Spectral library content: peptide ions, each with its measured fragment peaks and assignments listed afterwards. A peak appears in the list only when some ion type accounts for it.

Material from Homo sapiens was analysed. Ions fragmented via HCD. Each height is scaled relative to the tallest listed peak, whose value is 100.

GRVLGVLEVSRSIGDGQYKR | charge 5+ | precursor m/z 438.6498
1. 136.076|38 (immonium Y)
2. 175.120|23 (y1)
3. 183.113|10 (internal SI-18)
4. 197.104|9 (b2-17)
5. 201.125|16 (internal SI)
6. 214.130|11 (b2)
7. 215.140|32 (internal LE-28)
8. 243.135|23 (internal LE)
9. 303.215|10 (y2)
10. 313.198|11 (b3)
11. 326.183|42 (y5^2+)
12. 412.210|17 (y7^2+)
13. 422.891|14 (y11^3+)
14. 426.285|9 (b4)
15. 455.913|63 (y12^3+)
16. 466.279|28 (y3)
17. 483.306|84 (b5)
18. 498.928|64 (y13^3+)
19. 536.624|34 (y14^3+)
20. 554.379|48 (a6)
21. 582.375|100 (b6)
22. 633.832|41 (y11^2+)
23. 651.360|22 (y5)
24. 683.367|60 (y12^2+)
25. 695.458|13 (b7)
26. 739.380|11 (y13-17^2+)
27. 747.891|47 (y13^2+)
28. 823.410|20 (y7)
Match confidence: secure, 99%

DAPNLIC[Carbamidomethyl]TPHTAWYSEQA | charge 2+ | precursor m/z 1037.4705
1. 101.071|9 (immonium Q)
2. 159.076|5 (a2)
3. 159.091|5 (immonium W)
4. 184.108|5 (internal PN-28)
5. 200.102|40 (y2-18)
6. 201.087|27 (y2-17)
7. 212.102|100 (internal PN)
8. 217.081|10 (internal SE)
9. 218.113|42 (y2)
10. 240.097|21 (internal EQ-18)
11. 251.101|9 (internal YS)
12. 258.109|5 (internal EQ)
13. 325.186|71 (internal PNL)
14. 329.144|12 (y3-18)
15. 345.138|14 (internal SEQ)
16. 347.155|5 (y3)
17. 380.149|9 (b4-18)
18. 398.166|33 (b4)
19. 434.187|10 (y4)
20. 438.270|21 (internal PNLI)
21. 483.252|14 (a5)
22. 493.238|9 (b5-18)
23. 494.223|14 (b5-17)
24. 508.201|5 (internal YSEQ)
25. 511.250|73 (b5)
26. 596.336|8 (a6)
27. 597.246|13 (y5)
28. 624.327|22 (b6)
29. 783.332|8 (y6)
30. 935.919|10 (y16-17^2+)
31. 944.436|18 (y16^2+)
32. 1189.527|23 (y10)
33. 1290.553|9 (y11)
34. 1291.610|16 (b12)
35. 1433.568|10 (y12-17)
36. 1450.595|39 (y12)
37. 1563.677|18 (y13)
Match confidence: secure, 99%

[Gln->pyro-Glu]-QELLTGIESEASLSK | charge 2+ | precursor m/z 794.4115
1. 147.113|5 (y1)
2. 215.140|14 (internal LT)
3. 234.146|7 (y2)
4. 326.173|11 (a3)
5. 328.223|7 (internal LLT)
6. 354.166|59 (b3)
7. 434.264|23 (y4)
8. 439.258|9 (a4)
9. 467.250|36 (b4)
10. 505.299|22 (y5)
11. 550.287|28 (b5-18)
12. 568.300|55 (b5)
13. 607.310|25 (b6-18)
14. 721.372|33 (y7)
15. 850.416|90 (y8)
16. 963.504|23 (y9)
17. 1020.522|90 (y10)
18. 1121.571|100 (y11)
Match confidence: secure, 99%